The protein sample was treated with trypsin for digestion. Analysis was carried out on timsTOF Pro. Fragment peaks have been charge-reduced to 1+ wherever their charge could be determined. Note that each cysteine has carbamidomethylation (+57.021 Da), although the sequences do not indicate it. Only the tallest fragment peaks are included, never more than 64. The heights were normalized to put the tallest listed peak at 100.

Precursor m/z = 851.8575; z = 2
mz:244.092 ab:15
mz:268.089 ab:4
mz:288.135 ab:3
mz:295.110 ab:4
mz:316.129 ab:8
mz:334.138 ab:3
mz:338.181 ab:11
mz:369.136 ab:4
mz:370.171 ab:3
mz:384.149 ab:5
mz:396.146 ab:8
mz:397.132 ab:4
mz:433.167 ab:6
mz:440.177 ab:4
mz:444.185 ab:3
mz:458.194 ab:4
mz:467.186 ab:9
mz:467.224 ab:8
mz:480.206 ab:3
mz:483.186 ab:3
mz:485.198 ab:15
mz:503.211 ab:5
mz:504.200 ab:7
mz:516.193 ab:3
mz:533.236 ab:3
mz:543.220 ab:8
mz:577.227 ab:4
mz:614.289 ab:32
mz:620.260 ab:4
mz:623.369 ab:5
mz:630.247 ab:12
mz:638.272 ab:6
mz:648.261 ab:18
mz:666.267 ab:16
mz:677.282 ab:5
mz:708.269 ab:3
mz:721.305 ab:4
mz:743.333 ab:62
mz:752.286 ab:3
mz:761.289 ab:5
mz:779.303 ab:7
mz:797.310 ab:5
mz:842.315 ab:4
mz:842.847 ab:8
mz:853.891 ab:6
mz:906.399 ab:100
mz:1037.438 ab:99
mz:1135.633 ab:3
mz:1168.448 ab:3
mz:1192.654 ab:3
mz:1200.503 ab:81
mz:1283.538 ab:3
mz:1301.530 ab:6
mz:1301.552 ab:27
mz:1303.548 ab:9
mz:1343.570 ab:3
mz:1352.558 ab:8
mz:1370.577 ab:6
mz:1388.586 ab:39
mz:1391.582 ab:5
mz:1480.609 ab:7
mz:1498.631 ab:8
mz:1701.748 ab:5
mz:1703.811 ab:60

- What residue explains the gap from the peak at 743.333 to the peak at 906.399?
  The gap amounts to 163.066; the matching residue is tyrosine (Y) at residue mass 163.063.

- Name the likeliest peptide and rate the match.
  DAGASTYMYEFEYR
Assignment confidence: 99%
Competing matches: n/a

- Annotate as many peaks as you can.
  906.399 is y6; 1037.438 is y7; 1200.503 is y8; 743.333 is y5; 1388.586 is y10; 614.289 is y4; 1301.552 is y9; 648.261 is b7-H2O; 666.267 is b7; 244.092 is b3; 485.198 is b6-H2O; 338.181 is y2; 1498.631 is y12-H2O; 842.847 is p-H2O++; 467.224 is y3; 779.303 is b8-H2O; 638.272 is a7; 1370.577 is y10-H2O; 503.211 is b6; 797.310 is b8; 384.149 is b5-H2O; 440.177 is int. YEF; 721.305 is y11-H2O++; 295.110 is int. YM; 1283.538 is y9-H2O; 483.186 is int. STYM

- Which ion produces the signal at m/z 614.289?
  m/z 614.289 is assigned as y4, that is, the last 4 residues (FEYR), charge 1+.

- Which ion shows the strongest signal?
  m/z 906.399 is y6: the last 6 residues (YEFEYR), charge 1+.

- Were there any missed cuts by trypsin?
  Zero missed sites.

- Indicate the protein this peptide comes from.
  Carboxylesterase 1D (Ces1d, Q8VCT4), residues 437 to 450.